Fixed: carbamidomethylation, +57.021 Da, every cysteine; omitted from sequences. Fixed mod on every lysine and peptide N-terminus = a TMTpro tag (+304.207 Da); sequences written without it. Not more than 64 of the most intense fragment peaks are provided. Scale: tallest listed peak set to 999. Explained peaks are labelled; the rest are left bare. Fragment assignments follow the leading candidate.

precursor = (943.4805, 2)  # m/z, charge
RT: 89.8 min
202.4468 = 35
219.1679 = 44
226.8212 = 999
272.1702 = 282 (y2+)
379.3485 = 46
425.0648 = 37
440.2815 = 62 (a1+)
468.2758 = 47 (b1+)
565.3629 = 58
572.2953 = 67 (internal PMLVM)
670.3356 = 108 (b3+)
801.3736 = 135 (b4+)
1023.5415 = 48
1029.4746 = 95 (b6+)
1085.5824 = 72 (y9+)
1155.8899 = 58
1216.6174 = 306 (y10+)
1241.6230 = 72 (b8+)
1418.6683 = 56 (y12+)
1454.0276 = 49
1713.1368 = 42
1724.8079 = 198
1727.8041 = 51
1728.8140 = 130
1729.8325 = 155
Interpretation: YSDMPMLVMLEPR [high]
Modifications: only the fixed ones
Elemental formula: C77[13C]7H137N17[15N]2O23S3
Calculated mass: 1884.9472 Da
Intensity explained: 40%
Bonds covered: 6 of 12
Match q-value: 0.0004

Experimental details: enzyme=trypsin. Mass spectrometer used: Orbitrap Fusion Lumos.